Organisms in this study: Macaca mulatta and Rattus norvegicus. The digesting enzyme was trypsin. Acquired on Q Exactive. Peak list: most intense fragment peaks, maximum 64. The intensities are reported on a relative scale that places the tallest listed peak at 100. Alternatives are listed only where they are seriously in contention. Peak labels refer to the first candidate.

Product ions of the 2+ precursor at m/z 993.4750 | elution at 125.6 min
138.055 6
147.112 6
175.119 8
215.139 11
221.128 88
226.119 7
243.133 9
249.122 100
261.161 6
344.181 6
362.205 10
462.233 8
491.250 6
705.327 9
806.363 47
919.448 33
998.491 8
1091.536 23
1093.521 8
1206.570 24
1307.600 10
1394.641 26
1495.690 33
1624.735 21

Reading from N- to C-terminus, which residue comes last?
K, that is, lysine.

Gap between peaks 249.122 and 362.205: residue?
Here the gap is 113.083, a match for leucine or isoleucine (L/I) with its residue mass of 113.084.

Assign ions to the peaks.
y1 +K at 147.112 | y3 +WE at 462.233 | y5 +NE at 705.327 | y6 +T at 806.363 | y7 +I at 919.448 | y9 +TA at 1091.536 | y10 +D at 1206.570 | y11 +T at 1307.600 | y12 +S at 1394.641 | y13 +T at 1495.690 | y14 +E at 1624.735 | b2 +TF at 249.122 | b3 +L at 362.205 | b4 +E at 491.250 | a2 at 221.128 | int IT at 215.139 | int LE at 243.133 | int FL at 261.161 | int LET at 344.181

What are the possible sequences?
1. TFLETSTDTAITNEWEK: 99%